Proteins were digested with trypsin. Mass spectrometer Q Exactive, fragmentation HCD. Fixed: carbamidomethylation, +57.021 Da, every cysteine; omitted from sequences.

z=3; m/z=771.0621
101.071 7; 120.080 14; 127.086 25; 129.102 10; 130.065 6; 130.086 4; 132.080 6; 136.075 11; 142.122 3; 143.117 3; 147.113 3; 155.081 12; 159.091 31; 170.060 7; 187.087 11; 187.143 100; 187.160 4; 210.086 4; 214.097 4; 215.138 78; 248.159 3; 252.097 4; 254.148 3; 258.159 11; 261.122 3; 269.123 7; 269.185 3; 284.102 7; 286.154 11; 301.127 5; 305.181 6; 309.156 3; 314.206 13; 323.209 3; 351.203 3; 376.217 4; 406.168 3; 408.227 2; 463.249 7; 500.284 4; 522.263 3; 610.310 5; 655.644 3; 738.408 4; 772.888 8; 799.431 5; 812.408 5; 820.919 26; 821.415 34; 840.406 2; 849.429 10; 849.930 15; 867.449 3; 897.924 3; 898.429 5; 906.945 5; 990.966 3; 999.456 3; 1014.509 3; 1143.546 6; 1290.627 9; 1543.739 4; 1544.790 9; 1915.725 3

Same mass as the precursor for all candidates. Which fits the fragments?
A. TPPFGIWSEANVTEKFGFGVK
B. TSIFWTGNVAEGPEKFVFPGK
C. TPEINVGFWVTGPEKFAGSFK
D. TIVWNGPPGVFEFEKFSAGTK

Which one? D, TIVWNGPPGVFEFEKFSAGTK.

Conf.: almost certain
Assigned peaks: 147.113 = y1 +K, 248.159 = y2 +T, 305.181 = y3 +G, 376.217 = y4 +A, 463.249 = y5 +S, 610.310 = y6 +F, 738.408 = y7 +K, 867.449 = y8 +E, 1014.509 = y9 +F, 1143.546 = y10 +E, 1290.627 = y11 +F, 820.919 = y15++, 849.429 = y16++ +G, 215.138 = b2 +TI, 314.206 = b3 +V, 500.284 = b4 +W, 129.102 = y1-H2O, 130.086 = y1-NH3, 812.408 = y15-NH3++, 840.406 = y16-H2O++, 897.924 = y17-NH3++, 990.966 = y18-NH3++, 187.143 = a2, 127.086 = int(GP-CO), 155.081 = int(GP), 254.148 = int(PGV), 258.159 = int(VW-CO), 269.123 = int(NGP), 286.154 = int(VW), 301.127 = int(WN), 309.156 = int(GPPG), 351.203 = int(PPGV), 120.080 = imm. F, 159.091 = imm. W, 821.415 = y15++ isotope, 849.930 = y16++ isotope, 898.429 = y17-NH3++ isotope